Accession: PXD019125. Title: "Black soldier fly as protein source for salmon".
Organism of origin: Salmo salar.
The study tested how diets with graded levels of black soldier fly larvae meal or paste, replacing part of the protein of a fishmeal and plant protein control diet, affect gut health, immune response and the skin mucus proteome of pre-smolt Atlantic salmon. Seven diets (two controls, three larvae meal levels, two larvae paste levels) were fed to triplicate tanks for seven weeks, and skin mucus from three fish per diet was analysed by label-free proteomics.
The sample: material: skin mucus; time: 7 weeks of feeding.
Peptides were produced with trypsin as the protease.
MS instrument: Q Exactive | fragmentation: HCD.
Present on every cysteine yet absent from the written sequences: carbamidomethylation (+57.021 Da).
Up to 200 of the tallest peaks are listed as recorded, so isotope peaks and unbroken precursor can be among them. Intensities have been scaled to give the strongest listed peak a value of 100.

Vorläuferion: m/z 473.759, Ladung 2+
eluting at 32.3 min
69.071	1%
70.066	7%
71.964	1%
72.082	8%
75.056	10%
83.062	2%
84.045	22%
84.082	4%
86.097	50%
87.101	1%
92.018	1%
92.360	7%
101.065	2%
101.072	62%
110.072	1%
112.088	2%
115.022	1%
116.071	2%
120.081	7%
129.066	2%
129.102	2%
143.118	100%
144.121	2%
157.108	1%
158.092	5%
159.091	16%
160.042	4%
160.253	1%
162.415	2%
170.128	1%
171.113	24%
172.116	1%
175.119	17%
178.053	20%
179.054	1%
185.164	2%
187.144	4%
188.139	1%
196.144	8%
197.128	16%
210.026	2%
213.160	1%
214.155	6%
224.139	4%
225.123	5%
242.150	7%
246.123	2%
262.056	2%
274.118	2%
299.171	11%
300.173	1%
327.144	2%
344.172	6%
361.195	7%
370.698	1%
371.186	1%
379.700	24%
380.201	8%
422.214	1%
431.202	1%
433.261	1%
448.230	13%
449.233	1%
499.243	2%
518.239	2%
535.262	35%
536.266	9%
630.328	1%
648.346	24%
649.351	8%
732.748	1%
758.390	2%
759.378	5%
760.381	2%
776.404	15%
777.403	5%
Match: GIQLSSWR [near certain, 99%]
PTMs: none
Matched intensity: 78%
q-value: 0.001
From protein: Mucin-5AC (LOC106587462, A0ABM3E1Z7)
Position in protein: 660-667
Protein's organism: Salmo salar
Neutral mass: 945.503 Da
Order not shown by the fragments: G1-I2
Identified fragments: a2 = 143.118, imm(Q) = 101.072, imm(L/I) = 86.097, y4 = 535.262, y6-H2O(2+) = 379.700, y5 = 648.346, b2 = 171.113, imm(Q-NH3) = 84.045, y1 = 175.119, imm(W) = 159.091, y6 = 776.404, y3 = 448.230, b3 = 299.171, y4+i = 536.266, y5+i = 649.351, y6-H2O(2+)+i = 380.201, IQ internal = 242.150, y2 = 361.195, y2-NH3 = 344.172, IQ-CO internal = 214.155, y6+i = 777.403, y6-NH3 = 759.378, y1-NH3 = 158.092, SW-CO internal = 246.123, a2+i = 144.121, imm(R-NH3) = 112.088, SW internal = 274.118, y6-NH3+i = 760.381, y4-NH3 = 518.239, y6-H2O = 758.390, y3+i = 449.233, b2+i = 172.116, y3-NH3 = 431.202, b3+i = 300.173, imm(L/I)+i = 87.101, y1-H2O = 157.108